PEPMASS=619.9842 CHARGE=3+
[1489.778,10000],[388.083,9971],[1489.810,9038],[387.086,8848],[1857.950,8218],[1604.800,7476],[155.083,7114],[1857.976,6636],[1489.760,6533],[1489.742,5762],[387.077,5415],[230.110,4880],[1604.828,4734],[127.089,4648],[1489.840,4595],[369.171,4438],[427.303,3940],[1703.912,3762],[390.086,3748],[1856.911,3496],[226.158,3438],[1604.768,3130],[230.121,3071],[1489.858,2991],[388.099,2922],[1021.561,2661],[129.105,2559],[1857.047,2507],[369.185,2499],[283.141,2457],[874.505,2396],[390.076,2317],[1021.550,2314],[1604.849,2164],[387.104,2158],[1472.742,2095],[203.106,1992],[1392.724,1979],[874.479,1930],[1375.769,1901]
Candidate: GPVDPANWFGVRKGFPN [high]
Modified residues: none; Elemental formula: C87H124N24O22; Calculated mass: 1856.9322 Da; Intensity explained: 38%; Backbone bonds with an ion: 7 of 16; From protein: Piezo-type mechanosensitive ion channel component 1 (PIEZO1, Q92508); Residues: 909-925
Assignments:
1489.778 y13
1857.950 precursor
1604.800 y14
155.083 b2
230.110 y2
127.089 a2
369.171 b4
1703.912 y15
226.158 a3
1021.561 y9
283.141 PAN internal
1472.742 y13-NH3
1392.724 y12
874.479 y8

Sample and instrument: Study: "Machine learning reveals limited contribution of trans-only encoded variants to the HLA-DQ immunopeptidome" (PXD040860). The sample was taken from Homo sapiens. The sample: run type: fraction series; strain: IHW09072; material: HLA-homozygous B lymphoblastoid cells; medium: RPMI with 15% fetal bovine serum and sodium pyruvate; extract: HLA-DQ-bound peptides (SPVL3 antibody affinity eluate); fraction: RP-HPLC fraction 24. Enzyme: none (no digestion step). Acquisition was done on TripleTOF 5600.